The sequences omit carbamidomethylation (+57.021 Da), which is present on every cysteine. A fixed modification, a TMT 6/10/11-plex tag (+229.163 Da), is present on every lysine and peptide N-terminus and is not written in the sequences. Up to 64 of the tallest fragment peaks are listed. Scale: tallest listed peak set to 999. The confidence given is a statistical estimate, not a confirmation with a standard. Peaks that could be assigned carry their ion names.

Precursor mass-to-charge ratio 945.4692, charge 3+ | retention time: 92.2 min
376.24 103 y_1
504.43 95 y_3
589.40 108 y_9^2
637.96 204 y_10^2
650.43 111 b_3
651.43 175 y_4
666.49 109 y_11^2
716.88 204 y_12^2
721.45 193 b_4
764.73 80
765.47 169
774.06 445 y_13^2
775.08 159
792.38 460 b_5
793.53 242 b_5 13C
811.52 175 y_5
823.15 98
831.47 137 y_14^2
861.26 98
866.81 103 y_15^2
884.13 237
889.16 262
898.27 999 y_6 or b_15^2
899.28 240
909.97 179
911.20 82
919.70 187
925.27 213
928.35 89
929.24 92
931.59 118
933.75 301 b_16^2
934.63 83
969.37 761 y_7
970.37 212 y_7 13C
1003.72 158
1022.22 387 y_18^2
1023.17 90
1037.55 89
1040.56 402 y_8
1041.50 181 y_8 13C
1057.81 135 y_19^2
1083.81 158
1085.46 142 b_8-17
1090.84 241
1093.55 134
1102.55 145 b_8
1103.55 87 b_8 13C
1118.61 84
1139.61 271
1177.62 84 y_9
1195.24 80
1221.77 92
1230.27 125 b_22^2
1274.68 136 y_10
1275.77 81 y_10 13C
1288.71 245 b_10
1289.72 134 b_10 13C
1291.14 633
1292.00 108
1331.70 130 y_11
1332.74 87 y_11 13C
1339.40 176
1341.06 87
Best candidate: YQEAAPNVAN(+0.98)NTGPHAASCFGAK
Match probability: 90%
Alternative assignments: YQEAAPNVANN(+0.98)TGPHAASCFGAK (5%)
Too few site-determining ions to place the modification firmly.
Elemental formula: C117[13C]8H190N32[15N]2O39S
Theoretical neutral mass: 2833.3859 Da
Precursor mass error: -0.1 ppm
Matched intensity: 61%
Cleavages seen: 16 of 22
Source protein: Catenin delta-1 (CTNND1, O60716)

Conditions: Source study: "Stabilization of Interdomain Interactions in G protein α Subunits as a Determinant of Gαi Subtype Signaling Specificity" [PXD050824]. Sample species: Homo sapiens. The protease used was trypsin. Acquisition details: instrument Orbitrap Fusion, fragmentation CID. MS2 resolution: low (0.5 m/z tolerance).